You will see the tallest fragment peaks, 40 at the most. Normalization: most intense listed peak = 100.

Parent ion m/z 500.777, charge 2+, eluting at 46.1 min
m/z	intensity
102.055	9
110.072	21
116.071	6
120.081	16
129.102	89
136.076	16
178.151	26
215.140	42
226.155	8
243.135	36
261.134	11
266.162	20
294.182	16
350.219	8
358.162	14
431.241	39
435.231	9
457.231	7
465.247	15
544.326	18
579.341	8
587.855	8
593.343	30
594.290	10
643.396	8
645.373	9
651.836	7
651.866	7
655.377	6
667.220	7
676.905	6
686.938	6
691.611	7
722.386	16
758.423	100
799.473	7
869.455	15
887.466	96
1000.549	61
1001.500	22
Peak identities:
294.182 y2
431.241 y3
544.326 y4
643.396 y5
758.423 y6
887.466 y7
243.135 b2
358.162 b3
457.231 b4
869.455 y7-H2O
435.231 y7-H2O²⁺
215.140 a2
1000.549 p
266.162 HK internal
350.219 VIH internal
465.247 DVIH internal
102.055 imm. E
110.072 imm. H
120.081 imm. F
Top candidate: IEDVIHKF
How sure: 99%
PTMs: none
Formula: C47H73N11O13
Calculated monoisotopic mass: 999.5389 Da
Backbone bonds with an ion: 6 of 7
Protein match: Disks large-associated protein 5 (DLGAP5, Q15398)
Position in protein: 517-524
Species: Homo sapiens
Neutral mass: 999.539 Da
Order taken from the database: K7-F8

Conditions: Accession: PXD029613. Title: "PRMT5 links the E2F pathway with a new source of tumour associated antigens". This sample is of Homo sapiens origin. Digestion: none; peptides measured without protease treatment. Measured on Orbitrap Fusion Lumos.